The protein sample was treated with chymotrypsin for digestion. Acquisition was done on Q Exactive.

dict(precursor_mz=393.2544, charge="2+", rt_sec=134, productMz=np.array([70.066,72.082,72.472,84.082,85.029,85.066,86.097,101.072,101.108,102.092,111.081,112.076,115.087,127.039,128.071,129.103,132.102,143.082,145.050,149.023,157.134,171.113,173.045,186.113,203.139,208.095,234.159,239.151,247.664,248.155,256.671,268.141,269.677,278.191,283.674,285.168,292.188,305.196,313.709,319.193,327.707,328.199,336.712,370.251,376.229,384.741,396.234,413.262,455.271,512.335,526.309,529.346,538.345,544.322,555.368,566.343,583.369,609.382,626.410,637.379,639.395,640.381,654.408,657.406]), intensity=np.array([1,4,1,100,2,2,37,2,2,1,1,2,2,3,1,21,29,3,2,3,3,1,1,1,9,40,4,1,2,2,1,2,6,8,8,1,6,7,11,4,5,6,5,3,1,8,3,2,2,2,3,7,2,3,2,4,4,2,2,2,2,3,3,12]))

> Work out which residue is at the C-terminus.
Leucine or isoleucine (L/I)

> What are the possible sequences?
1) KQRVAAL, near certain

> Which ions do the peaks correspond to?
132.102: y1 | 203.139: y2 | 529.346: y5 | 657.406: y6 | 413.262: b3 | 512.335: b4 | 256.671: b4²⁺ | 583.369: b5 | 292.188: b5²⁺ | 654.408: b6 | 327.707: b6²⁺ | 640.381: y6-NH3 | 239.151: b2-H2O | 396.234: b3-NH3 | 247.664: b4-H2O²⁺ | 248.155: b4-NH3²⁺ | 566.343: b5-NH3 | 283.674: b5-NH3²⁺ | 637.379: b6-NH3 | 319.193: b6-NH3²⁺ | 101.108: a1 | 626.410: a6 | 384.741: precursor-NH3²⁺ | 455.271: internal-QRVA | 72.082: imm. V | 84.082: imm. K-NH3 | 86.097: imm. L/I | 101.072: imm. Q

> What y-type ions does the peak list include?
y1, y2, y5 and y6.

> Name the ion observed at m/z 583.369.
m/z 583.369 = b5; the first 5 residues (KQRVA), charge 1+.